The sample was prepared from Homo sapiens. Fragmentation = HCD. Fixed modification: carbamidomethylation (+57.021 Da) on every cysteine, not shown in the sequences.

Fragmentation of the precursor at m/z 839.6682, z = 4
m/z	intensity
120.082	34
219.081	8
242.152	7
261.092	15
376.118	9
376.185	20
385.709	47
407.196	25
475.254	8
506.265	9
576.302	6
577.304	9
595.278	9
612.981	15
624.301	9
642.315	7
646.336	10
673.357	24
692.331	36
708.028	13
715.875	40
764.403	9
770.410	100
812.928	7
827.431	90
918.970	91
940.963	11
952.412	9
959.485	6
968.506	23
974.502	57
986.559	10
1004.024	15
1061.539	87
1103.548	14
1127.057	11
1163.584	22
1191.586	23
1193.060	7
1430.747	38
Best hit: LQGLWQHYHPGLPPPDVADMEFGPPTVNDK
Posterior probability: 99%
Competing matches: nothing close
Bonds covered: 17 of 29
Species: Homo sapiens
Measured neutral mass: 3354.644 Da
Residues whose order the peaks leave open: L1-Q2, G3-H9, P10-L12, P15-D16, N28-K30
Fragment annotation:
mz,ion
120.08,imm(F)
242.15,b2
261.09,int ME
376.12,int DME
376.19,y3
385.71,y7 2+
407.20,int PPPD
475.25,y4
506.27,int PPPDV
576.30,y5
577.30,int PPPDVA
595.28,int PPDVAD
612.98,b16 3+
624.30,int PPTVND
673.36,y6
708.03,b19 3+
715.88,b12 2+
764.40,b13 2+
770.41,y7
812.93,b14 2+
827.43,y8
918.97,b16 2+
968.51,b17 2+
974.50,y9
1004.02,b18 2+
1061.54,b19 2+
1103.55,y10
1127.06,b20 2+
1163.58,b9
1191.59,b21 2+
1430.75,b12